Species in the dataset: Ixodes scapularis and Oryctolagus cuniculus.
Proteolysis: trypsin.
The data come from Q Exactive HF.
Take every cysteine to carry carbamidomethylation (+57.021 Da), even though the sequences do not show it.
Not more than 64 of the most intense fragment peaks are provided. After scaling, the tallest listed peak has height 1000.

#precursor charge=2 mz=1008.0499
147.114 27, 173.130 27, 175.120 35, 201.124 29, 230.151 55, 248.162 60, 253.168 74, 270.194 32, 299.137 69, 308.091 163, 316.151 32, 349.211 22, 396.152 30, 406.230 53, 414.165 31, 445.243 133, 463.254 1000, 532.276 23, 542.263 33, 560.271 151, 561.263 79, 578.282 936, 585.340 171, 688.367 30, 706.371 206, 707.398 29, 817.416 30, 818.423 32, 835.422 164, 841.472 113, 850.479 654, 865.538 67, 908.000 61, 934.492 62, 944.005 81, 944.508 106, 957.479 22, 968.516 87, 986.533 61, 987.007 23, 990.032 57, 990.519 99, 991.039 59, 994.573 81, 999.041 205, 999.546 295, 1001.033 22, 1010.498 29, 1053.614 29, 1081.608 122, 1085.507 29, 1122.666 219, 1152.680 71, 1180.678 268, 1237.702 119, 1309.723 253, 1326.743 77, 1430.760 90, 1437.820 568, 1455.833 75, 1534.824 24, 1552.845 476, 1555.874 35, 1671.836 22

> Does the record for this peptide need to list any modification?
Reportable modification: yes; deamidation on N14.

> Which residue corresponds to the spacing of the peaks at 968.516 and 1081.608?
Delta = 113.092; match: leucine or isoleucine (L/I) (residue mass 113.084).

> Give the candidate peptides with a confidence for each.
1. SLDLRPTNALVEKN[Deamidated]GGTTK (prob. 0.99)

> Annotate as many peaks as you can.
147.11 is y1+ | 248.16 is y2+ | 349.21 is y3+ | 406.23 is y4+ | 463.25 is y5+ | 578.28 is y6+ | 706.37 is y7+ | 835.42 is y8+ | 934.49 is y9+ | 1430.76 is y14+ | 850.48 is y16++ | 908.00 is y17++ | 201.12 is b2+ | 316.15 is b3+ | 585.34 is b5+ | 968.52 is b9+ | 1081.61 is b10+ | 1180.68 is b11+ | 1309.72 is b12+ | 1437.82 is b13+ | 1552.85 is b14+ | 230.15 is y2-H2O+ | 445.24 is y5-H2O+ | 560.27 is y6-H2O+ | 688.37 is y7-H2O+ | 817.42 is y8-H2O+ | 841.47 is y16-H2O++ | 1534.82 is b14-H2O+ | 173.13 is a2+ | 1053.61 is a10+ | 1152.68 is a11+ | 999.04 is precursor-H2O++ | 999.55 is precursor-NH3++ | 270.19 is int(LR)

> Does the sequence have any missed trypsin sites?
n = 1; after K13.

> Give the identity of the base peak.
The ion y5+ accounts for m/z 463.254: the last 5 residues (GGTTK), charge 1+.

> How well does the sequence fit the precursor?
The deviation from the calculated m/z of 1008.0420 is +7.8 ppm.